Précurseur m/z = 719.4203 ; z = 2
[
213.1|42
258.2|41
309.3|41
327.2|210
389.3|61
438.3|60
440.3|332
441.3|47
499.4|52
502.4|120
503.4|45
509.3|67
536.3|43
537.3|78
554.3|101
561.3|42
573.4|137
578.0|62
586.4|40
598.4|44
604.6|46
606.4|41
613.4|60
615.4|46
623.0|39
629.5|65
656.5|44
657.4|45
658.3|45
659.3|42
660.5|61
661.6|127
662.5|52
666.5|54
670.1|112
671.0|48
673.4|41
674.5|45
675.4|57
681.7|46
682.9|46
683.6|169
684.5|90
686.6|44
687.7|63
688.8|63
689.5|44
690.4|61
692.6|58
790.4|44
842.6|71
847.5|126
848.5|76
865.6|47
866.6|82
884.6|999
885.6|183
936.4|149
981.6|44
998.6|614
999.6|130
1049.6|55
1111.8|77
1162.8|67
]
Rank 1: [Formyl]-ALNLNPTLALIEK
How sure: more likely than not
Precursor neutral mass: 1436.826 Da
Peak identities: 213.1 b2 | 258.2 y2-H2O | 309.3 b3-H2O | 327.2 b3 | 389.3 y3 | 440.3 b4 | 441.3 b4+i | 502.4 y4 | 503.4 y4+i | 536.3 b5-H2O | 537.3 b5-NH3 | 554.3 b5 | 573.4 y5 | 613.4 y11²⁺ | 670.1 y12²⁺ | 686.6 y6 | 847.5 b8-H2O | 865.6 b8 | 866.6 y8-H2O | 884.6 y8 | 885.6 y8+i | 981.6 y9-NH3 | 998.6 y9 | 999.6 y9+i | 1049.6 b10 | 1111.8 y10 | 1162.8 b11

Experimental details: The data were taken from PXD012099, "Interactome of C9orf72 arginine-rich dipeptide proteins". Species sampled: Drosophila melanogaster. Sample conditions: material: brain (adult neurons); genotype: elavGS-driven polyPR (90-100 repeats) with GSTAP tag; treatment: bait: polyPR; extract: tandem affinity purification (GSTAP). The peptides result from digestion with trypsin. Which instrument and fragmentation? LTQ Orbitrap Velos and CID. Fragment m/z values are accurate only to about 0.5.